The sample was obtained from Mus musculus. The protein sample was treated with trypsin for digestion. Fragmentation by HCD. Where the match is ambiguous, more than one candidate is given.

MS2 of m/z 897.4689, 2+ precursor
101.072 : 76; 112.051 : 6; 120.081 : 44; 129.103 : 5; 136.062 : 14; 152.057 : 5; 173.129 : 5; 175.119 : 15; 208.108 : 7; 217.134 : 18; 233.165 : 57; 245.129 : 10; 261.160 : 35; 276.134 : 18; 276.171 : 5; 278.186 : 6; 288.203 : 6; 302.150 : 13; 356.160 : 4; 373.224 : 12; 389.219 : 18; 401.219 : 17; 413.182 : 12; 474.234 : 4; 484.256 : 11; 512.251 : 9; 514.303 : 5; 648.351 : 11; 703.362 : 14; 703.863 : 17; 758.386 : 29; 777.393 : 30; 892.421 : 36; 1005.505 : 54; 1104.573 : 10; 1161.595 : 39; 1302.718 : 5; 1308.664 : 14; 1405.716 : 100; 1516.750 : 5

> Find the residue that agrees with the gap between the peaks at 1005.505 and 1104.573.
The residue mass of valine (V) is 99.068, which matches the gap of 99.068.

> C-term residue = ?
Arginine [R].

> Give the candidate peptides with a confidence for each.
LFQPFGVIDEC[Carbamidomethyl]TVLR (99%)

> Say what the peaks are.
immonium Q	101.072
immonium F	120.081
y1	175.119
PF-CO internal	217.134
a2	233.165
PF internal	245.129
b2	261.160
FQ internal	276.134
y2	288.203
PFG internal	302.150
b3	389.219
PFGV internal	401.219
PFGVI internal	514.303
y5	648.351
y12²⁺	703.362
y12²⁺ isotope	703.863
y13-H2O²⁺	758.386
y6	777.393
y7	892.421
y8	1005.505
y9	1104.573
y10	1161.595
y11	1308.664
y12	1405.716
y13-NH3	1516.750